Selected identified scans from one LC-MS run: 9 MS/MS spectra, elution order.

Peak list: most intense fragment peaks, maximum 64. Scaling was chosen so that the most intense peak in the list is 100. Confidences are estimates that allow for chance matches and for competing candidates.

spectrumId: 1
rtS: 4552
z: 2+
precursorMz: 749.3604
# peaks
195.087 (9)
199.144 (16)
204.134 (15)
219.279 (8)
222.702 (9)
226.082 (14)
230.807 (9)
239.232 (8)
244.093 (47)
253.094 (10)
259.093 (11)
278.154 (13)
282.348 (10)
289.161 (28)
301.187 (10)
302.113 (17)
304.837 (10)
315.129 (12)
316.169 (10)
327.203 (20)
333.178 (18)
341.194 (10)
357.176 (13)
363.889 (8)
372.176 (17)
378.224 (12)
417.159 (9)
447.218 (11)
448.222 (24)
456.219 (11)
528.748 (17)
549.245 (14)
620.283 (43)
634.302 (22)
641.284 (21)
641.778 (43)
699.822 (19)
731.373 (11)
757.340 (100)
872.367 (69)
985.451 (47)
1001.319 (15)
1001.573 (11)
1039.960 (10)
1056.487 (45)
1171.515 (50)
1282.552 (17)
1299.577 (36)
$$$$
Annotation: y2 289.161; y4 549.245; y5 620.283; y6 757.340; y7 872.367; y8 985.451; y9 1056.487; y9++ 528.748; y10 1171.515; y11 1299.577; y12++ 699.822; b2 199.144; b3 327.203; y11-NH3 1282.552; y11-H2O++ 641.284; y11-NH3++ 641.778; internal QD 244.093; internal DH 253.094; internal QDA 315.129
Best hit: VVQDAIDHAMENR
Chance of being right: 0.99
Also possible: none
Order not fixed by the main ion series: M10-E11, N12-R13

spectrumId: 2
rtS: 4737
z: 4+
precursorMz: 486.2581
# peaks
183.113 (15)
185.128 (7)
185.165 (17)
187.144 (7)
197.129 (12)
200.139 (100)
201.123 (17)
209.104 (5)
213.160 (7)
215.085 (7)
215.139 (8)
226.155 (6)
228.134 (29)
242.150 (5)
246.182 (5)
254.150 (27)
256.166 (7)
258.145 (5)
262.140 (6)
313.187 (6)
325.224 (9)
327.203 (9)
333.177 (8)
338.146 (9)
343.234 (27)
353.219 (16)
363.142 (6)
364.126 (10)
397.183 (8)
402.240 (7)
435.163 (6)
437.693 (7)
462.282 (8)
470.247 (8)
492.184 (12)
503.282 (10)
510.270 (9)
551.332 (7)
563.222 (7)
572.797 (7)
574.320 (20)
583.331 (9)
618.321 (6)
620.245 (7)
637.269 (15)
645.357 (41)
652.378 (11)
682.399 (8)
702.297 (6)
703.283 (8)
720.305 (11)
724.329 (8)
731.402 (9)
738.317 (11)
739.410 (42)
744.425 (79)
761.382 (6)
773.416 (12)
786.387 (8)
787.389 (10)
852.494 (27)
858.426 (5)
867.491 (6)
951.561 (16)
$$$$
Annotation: y2 246.182; y3 343.234; y5 551.332; y6 652.378; y7 739.410; y8 852.494; y9 951.561; y12+++ 402.240; b7 637.269; b8 738.317; y3-H2O 325.224; y4-H2O 462.282; b3-H2O 363.142; b3-NH3 364.126; b4-NH3 435.163; b5-NH3 492.184; b6-NH3 563.222; b7-NH3 620.245; b8-H2O 720.305; b10-H2O++ 437.693; internal PGV 254.150; internal GVV 256.166; internal PGVV 353.219; internal STAH 397.183
Best hit: QDHAGAGTPGVVLSTAHPVK
Chance of being right: 0.90
Also possible: none
Order not fixed by the main ion series: Q1-G7, P9-V11, A16-H17, V19-K20

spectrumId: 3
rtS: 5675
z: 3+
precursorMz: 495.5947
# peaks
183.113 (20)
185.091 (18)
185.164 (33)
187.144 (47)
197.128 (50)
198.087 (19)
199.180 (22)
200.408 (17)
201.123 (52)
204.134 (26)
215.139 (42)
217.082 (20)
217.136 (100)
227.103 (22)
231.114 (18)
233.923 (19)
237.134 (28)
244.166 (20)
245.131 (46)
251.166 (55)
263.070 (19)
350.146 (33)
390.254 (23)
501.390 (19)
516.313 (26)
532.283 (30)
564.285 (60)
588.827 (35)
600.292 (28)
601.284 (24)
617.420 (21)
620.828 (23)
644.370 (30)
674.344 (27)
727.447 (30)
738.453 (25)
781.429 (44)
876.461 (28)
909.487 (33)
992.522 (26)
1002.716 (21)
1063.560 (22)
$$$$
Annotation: y4 516.313; y5 644.370; y6 781.429; y7 909.487; y9++ 564.285; y10++ 620.828; b2 245.131; y8-CH4SO 992.522; y9-CH4SO 1063.560; y9-CH4SO++ 532.283; y10-CH4SO++ 588.827; a2 217.136
Best hit: LMIAM(+15.99)QHQILDR
Chance of being right: 0.99
Also possible: none
Order not fixed by the main ion series: L1-M2, A4-M5, I9-R12

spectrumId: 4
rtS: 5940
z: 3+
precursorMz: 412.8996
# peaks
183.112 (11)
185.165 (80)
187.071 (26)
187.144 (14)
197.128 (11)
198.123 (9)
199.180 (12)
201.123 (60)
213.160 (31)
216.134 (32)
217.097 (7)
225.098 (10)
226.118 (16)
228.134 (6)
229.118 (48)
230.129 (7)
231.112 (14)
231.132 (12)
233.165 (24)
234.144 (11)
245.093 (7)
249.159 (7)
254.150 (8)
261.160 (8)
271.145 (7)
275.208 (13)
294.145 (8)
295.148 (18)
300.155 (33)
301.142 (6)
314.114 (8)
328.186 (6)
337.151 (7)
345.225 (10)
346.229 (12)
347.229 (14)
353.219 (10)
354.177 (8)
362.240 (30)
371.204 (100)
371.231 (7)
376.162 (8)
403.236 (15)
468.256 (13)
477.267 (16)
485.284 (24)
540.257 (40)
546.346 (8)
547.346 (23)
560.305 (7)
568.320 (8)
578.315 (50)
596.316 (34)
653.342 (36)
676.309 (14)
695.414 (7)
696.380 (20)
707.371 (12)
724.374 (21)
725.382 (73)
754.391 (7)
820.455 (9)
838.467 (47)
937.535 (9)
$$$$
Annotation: y2 275.208; y3 362.240; y4 477.267; y5 578.315; y6 725.382; y7 838.467; y8 937.535; b2 187.071; b3 300.155; y4-H2O++ 230.129; y5-H2O 560.305; y6-H2O 707.371; y7-H2O 820.455; internal DLV 328.186
Best hit: ADLVLFTDSKK
Chance of being right: 0.99
Also possible: none
Order not fixed by the main ion series: A1-D2

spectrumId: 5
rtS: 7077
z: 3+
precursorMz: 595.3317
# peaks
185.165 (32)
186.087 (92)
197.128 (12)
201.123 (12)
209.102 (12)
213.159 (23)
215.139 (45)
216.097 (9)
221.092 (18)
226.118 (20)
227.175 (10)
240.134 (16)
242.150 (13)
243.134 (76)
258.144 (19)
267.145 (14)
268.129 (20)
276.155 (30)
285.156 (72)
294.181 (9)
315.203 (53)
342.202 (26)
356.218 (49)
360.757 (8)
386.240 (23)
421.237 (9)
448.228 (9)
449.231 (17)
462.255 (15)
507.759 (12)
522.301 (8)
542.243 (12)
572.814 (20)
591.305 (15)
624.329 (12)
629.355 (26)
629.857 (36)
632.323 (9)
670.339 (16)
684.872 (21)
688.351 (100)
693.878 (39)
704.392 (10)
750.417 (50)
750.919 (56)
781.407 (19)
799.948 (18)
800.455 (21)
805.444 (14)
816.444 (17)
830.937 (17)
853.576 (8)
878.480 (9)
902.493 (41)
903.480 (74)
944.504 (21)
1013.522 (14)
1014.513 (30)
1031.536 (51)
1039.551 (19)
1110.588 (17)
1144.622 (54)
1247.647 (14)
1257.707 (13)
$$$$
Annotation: y2 276.155; y4 462.255; y6 688.351; y7 816.444; y8 903.480; y9 1031.536; y10 1144.622; y10++ 572.814; y11 1257.707; y11++ 629.355; y12++ 693.878; y13++ 750.417; y14++ 799.948; b2 186.087; b3 285.156; y2-H2O 258.144; y6-H2O 670.339; y9-H2O 1013.522; y9-NH3 1014.513; y9-NH3++ 507.759; y12-H2O++ 684.872; b3-H2O 267.145; b3-NH3 268.129; internal VI-CO 185.165; internal VI 213.159; internal IE-CO 215.139; internal QS 216.097; internal LL 227.175; internal LQ 242.150; internal IE 243.134; internal VIE 342.202; internal IEL 356.218; internal PESVE 542.243; y11++ iso1 629.857; y13++ iso1 750.919; y14++ iso1 800.455
Best hit: NAVIELLQSKPESVEK
Chance of being right: 0.99
Also possible: none
Order not fixed by the main ion series: N1-A2, P11-E12, S13-V14, E15-K16

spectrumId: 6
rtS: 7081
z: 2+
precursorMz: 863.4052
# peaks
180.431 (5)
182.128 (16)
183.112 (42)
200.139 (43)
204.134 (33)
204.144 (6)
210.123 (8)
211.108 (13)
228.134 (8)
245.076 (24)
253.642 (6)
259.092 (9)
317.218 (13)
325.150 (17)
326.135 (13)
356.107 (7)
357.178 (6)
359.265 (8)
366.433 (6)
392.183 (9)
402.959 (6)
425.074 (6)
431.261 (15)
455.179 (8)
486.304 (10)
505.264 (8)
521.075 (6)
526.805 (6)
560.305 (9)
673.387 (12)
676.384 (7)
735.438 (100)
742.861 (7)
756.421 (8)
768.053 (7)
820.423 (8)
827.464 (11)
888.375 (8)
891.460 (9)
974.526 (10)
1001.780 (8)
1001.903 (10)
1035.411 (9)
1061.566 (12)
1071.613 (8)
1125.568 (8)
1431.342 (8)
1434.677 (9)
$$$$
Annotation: y2 204.134; y3 317.218; y4 431.261; y5 560.305; y6 673.387; y7 820.423; y8 891.460; y10 1125.568; b2 228.134; y7-CH4SO 756.421; y8-CH4SO 827.464; y9-CH4SO 974.526; y10-CH4SO 1061.566; y13-CH4SO 1434.677; b2-H2O 210.123; b2-NH3 211.108; b3-H2O 325.150; b3-NH3 326.135; b4-NH3 455.179; b8-H2O 888.375; b9-H2O 1035.411; a2 200.139; internal LEN 357.178
Best hit: QVDEESFAM(+15.99)LENIGK
Chance of being right: 0.99
Also possible: none
Order not fixed by the main ion series: Q1-V2, D3-E5, S6-F7, G14-K15

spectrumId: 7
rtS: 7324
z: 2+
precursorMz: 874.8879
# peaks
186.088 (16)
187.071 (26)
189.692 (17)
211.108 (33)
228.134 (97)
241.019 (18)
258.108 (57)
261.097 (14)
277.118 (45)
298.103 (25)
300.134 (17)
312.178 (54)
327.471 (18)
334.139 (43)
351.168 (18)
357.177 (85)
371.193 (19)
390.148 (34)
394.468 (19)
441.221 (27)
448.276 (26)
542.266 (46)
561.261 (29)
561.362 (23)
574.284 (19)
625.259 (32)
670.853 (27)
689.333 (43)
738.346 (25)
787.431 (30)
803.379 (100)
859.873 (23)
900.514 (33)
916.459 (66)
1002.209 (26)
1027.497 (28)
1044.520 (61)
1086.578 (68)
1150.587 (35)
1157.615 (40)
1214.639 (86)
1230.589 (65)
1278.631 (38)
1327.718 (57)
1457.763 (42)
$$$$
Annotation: y2 312.178; y3 441.221; y4 542.266; y5 689.333; y6 803.379; y7 916.459; y8 1044.520; y10 1230.589; b3 390.148; y8-NH3 1027.497; internal FEG 334.139; internal EQI 371.193
Best hit: (-17.03)-QMFEGEQINFTEHR
Chance of being right: 0.99
Also possible: none
Order not fixed by the main ion series: Q1-F3, G5-E6, H13-R14
Probable second peptide in the scan: VQELGAGEILLTSM(+15.99)DR/2 at m/z 874.45, with b2 228.134; b3 357.177; y5 625.259; y6 738.346; y12 1278.631

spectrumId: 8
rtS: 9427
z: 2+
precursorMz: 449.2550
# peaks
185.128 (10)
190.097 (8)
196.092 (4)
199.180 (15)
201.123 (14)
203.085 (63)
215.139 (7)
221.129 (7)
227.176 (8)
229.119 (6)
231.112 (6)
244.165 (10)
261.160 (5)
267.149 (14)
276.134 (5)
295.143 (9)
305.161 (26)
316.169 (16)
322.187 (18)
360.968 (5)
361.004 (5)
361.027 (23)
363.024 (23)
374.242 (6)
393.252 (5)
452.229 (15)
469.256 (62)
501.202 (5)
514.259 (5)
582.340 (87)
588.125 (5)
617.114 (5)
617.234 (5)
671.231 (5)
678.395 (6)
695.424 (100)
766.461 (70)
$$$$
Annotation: y2 322.187; y3 469.256; y4 582.340; y5 695.424; y6 766.461; b2 203.085; b3 316.169; y2-NH3 305.161; y3-NH3 452.229; y5-NH3 678.395; internal AL 185.128; internal LL-CO 199.180; internal LL 227.176; internal LF 261.160; internal FF-CO 267.149; internal FF 295.143; internal LLF 374.242
Best hit: MALLFFR
Chance of being right: 0.99
Also possible: none
Order not fixed by the main ion series: F6-R7

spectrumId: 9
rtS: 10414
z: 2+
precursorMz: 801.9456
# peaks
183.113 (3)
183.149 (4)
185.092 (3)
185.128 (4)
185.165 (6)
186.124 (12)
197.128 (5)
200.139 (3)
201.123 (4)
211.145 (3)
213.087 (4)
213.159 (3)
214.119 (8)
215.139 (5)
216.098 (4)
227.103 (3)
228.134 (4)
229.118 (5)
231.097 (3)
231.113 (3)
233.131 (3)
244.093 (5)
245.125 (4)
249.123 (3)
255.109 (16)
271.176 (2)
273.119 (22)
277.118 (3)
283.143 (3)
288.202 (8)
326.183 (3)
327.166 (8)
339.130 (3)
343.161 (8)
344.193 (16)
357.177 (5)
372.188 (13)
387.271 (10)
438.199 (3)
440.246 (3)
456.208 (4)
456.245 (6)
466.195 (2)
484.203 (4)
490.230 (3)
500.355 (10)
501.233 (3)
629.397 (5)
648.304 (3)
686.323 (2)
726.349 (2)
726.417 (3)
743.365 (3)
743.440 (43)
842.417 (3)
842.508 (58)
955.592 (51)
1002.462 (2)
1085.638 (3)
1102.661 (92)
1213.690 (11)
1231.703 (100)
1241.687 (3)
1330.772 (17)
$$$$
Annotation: y2 288.202; y3 387.271; y4 500.355; y5 629.397; y6 743.440; y7 842.508; y8 955.592; y9 1102.661; y10 1231.703; y11 1330.772; b3 273.119; b4 372.188; b5 501.233; b6 648.304; y2-NH3 271.176; y6-NH3 726.417; y9-NH3 1085.638; y10-H2O 1213.690; b3-H2O 255.109; b5-NH3 484.203; b7-H2O 743.365; a3 245.125; a4 344.193; internal LV-CO 185.165; internal NV-CO 186.124; internal VE-CO 201.123; internal LV 213.159; internal NV 214.119; internal TN 216.098; internal VE 229.118; internal NE 244.093; internal EF-CO 249.123; internal EF 277.118; internal NVE 343.161; internal NEL 357.177; internal LVNE 456.245; internal NVEF 490.230
Best hit: GTNVEFLVNELVLR
Chance of being right: 0.99
Also possible: none
Order not fixed by the main ion series: G1-N3, L13-R14

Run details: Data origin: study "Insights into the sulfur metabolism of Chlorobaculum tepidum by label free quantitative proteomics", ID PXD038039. The analysed material came from Chlorobaculum tepidum TLS. The proteins had been digested by trypsin. Ion dissociation was performed by HCD.